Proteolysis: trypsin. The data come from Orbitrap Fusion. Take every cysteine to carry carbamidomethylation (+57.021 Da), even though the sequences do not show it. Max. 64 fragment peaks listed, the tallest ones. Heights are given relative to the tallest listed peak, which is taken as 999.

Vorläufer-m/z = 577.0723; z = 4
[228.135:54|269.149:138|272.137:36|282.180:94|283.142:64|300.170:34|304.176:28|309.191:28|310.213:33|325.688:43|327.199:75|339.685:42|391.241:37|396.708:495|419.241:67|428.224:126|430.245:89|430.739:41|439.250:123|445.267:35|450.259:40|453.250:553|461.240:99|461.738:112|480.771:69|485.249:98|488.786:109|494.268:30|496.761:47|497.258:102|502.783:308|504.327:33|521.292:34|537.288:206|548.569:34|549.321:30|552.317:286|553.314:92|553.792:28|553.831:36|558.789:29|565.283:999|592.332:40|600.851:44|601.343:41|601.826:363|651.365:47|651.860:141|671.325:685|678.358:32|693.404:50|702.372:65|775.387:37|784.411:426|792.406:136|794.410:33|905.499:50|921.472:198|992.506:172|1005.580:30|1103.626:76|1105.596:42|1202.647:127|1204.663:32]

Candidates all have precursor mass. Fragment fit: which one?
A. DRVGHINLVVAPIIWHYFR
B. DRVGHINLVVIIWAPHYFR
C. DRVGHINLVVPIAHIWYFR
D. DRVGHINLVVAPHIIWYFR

Pick C, DRVGHINLVVPIAHIWYFR. The b and y ion matches total 19 for A, 17 for B, 25 for C and 19 for D.

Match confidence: almost certain
Peaks accounted for: y3+ +YFR (485.249), y4+ +W (671.325), y5+ +I (784.411), y6+ +H (921.472), y6++ (461.240), y7+ +A (992.506), y7++ (496.761), y8+ +I (1105.596), y9+ +P (1202.647), y9++ (601.826), y10++ +V (651.365), b2+ +DR (272.137), b4+ +VG (428.224), b5+ +H (565.283), b5++ (283.142), b6+ +I (678.358), b6++ (339.685), b7+ +N (792.406), b7++ (396.708), b8+ +L (905.499), b8++ (453.250), b9++ +V (502.783), b10+ +V (1103.626), b10++ (552.317), b11++ +P (600.851), y2-H2O+ (304.176), b7-NH3+ (775.387), b9-NH3++ (494.268), b11-NH3++ (592.332), a5+ (537.288), internal-IN (228.135), internal-PIA (282.180), internal-IW (300.170), internal-VPI (310.213), internal-NLV (327.199), internal-PIAH (419.241), internal-RVGH (450.259), y6++ M+1 (461.738)